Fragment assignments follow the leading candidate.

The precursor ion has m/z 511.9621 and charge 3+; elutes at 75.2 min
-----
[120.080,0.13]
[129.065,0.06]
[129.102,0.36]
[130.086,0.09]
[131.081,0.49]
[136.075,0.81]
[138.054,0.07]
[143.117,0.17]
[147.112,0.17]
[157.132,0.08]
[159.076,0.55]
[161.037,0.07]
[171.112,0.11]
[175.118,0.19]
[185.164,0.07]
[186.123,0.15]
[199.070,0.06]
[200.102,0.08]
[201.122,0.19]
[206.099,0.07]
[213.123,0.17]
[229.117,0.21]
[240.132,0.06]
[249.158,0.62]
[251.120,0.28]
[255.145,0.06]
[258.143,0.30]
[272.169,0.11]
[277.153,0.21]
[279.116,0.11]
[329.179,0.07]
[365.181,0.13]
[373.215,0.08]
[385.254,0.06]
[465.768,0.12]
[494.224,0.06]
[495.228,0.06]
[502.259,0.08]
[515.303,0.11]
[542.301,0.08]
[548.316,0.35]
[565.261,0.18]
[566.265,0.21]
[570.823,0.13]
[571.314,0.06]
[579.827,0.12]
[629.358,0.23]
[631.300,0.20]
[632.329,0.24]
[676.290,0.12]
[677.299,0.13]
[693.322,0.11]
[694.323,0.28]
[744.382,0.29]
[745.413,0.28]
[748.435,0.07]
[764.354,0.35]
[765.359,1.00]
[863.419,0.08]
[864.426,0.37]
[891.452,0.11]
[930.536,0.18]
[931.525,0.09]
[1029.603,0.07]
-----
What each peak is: y1 +R (175.118) | y5 (632.329) | y6 +I (745.413) | y6++ (373.215) | y8 +GK (930.536) | y8++ (465.768) | y9 +V (1029.603) | y9++ (515.303) | y10++ +E (579.827) | y11++ +V (629.358) | b2 +YL (277.153) | y10-H2O++ (570.823) | y10-NH3++ (571.314) | a2 (249.158) | internal EAK (329.179) | immonium Y (136.075)
Likeliest peptide: YLVEVGKIEEAKR (very likely, 90%)
Modified residues: none
Elemental formula: C69H116N18O21
Theoretical neutral mass: 1532.8562 Da
Bond coverage: 7 of 12
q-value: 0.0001
Neutral mass: 1532.864 Da
Order not fixed by the main ion series: Y1-L2, G6-K7, E9-K12

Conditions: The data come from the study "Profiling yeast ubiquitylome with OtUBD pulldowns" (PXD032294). The biological source of the sample is Saccharomyces cerevisiae. Sample details: material: whole cell lysate, affinity pulldown eluate; medium: YPD; time: mid-exponential phase. The protease used was trypsin. Spectra were acquired on Q Exactive.